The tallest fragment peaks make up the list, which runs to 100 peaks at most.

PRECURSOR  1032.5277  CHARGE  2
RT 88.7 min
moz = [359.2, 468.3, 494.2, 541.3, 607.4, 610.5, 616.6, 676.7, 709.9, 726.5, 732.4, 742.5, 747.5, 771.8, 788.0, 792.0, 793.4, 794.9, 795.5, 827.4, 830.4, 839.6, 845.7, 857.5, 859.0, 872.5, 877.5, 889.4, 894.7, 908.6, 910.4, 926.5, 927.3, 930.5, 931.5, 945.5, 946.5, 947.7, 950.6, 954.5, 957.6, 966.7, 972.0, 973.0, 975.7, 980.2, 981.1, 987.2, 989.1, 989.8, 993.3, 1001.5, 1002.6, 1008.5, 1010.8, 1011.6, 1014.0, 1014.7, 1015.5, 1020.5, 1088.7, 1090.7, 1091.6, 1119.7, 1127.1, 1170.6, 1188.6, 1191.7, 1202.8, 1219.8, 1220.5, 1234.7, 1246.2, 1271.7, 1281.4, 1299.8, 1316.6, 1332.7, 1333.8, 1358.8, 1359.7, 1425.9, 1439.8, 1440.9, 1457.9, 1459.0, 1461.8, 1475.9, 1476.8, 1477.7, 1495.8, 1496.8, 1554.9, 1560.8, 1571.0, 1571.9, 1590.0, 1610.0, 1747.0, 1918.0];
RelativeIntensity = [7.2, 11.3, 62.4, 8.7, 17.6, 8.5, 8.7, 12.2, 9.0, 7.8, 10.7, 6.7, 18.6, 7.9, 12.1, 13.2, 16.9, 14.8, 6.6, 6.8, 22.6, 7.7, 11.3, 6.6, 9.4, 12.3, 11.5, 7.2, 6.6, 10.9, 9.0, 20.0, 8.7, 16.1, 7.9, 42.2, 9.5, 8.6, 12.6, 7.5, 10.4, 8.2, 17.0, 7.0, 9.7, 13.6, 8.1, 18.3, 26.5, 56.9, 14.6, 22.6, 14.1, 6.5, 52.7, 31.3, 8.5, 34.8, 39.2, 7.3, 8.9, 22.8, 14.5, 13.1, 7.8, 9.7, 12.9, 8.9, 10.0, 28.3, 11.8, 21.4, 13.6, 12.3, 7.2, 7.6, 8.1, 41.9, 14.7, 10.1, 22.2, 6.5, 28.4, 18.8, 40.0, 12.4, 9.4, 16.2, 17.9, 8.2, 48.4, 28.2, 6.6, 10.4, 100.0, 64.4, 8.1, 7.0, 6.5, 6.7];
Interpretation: IVNEIYLEC(+57.02)HSVLPYSK
Probability: 0.99
Mods: carbamidomethylation on C9 | Calculated mass: 2063.0398 Da | Error: +0.5 ppm | Intensity explained: 38% | Cleavages seen: 10 of 16 | Protein: Uncharacterized metallophosphoesterase-like protein YydB (yydB, Q45600) | Organism: Bacillus subtilis | Observed mass: 2063.041 Da
Fragment annotation: [(1571.0, "b13"), (1571.9, "b13 13C"), (494.2, "y4"), (1495.8, "y12"), (1332.7, "y11"), (1457.9, "b12"), (1439.8, "b12-H2O"), (1219.8, "y10"), (1496.8, "y12 13C"), (1090.7, "y9"), (607.4, "y5"), (793.4, "y7"), (930.5, "y8"), (1333.8, "y11 13C"), (1091.6, "y9 13C"), (1459.0, "b12 13C"), (1271.7, "b10"), (845.7, "b7"), (732.4, "b6"), (957.6, "b8-NH3"), (1358.8, "b11"), (1202.8, "y10-NH3"), (610.5, "y10++"), (931.5, "y8 13C"), (1918.0, "b16")]

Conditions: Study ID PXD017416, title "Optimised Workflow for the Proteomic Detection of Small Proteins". Sample source (organism): Bacillus subtilis subsp. subtilis str. 168. Sample conditions: strain: 168 trp+; material: cells; extract: Lys-C digest; method: LTQ Orbitrap Elite, CID. The fragments were produced by CID. Fragments were measured at unit resolution, so match them within 0.5 m/z.